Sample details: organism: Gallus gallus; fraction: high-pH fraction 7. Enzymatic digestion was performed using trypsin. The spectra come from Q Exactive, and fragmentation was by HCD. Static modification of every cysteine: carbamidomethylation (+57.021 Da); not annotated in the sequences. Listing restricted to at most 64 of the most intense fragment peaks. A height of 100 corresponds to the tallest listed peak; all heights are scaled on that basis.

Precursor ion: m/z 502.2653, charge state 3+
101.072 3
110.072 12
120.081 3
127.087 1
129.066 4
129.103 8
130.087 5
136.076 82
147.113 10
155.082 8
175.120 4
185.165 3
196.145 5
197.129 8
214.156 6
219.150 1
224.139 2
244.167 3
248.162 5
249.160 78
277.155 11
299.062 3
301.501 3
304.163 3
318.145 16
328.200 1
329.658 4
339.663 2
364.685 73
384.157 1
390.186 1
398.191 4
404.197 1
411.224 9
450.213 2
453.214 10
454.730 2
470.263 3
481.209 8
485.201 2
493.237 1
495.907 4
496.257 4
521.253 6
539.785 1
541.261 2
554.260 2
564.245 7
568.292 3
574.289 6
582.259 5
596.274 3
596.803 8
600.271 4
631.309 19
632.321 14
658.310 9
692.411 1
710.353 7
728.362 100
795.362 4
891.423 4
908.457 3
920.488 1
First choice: QIAGGGILHHASGMR (0.99)
Mods: none
Formula: C63H105N23O18S
Calculated monoisotopic mass: 1503.7729 Da
Matched intensity: 15%
Backbone bonds with an ion: 10 of 14
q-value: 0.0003
Precursor neutral mass: 1503.774 Da
What each peak is: 632.321 y13 2+, 110.072 imm(H), 658.310 y6, 596.803 y12 2+, 214.156 a2, 521.253 y5, 496.257 p-H2O 3+, 398.191 y7 2+, 795.362 y7, 175.120 y1, 891.423 y8-NH3, 329.658 y6 2+, 568.292 y11 2+, 908.457 y8, 101.072 a1, 224.139 b2-H2O, 450.213 y4, 454.730 y8 2+, 539.785 y10 2+, 692.411 b8-H2O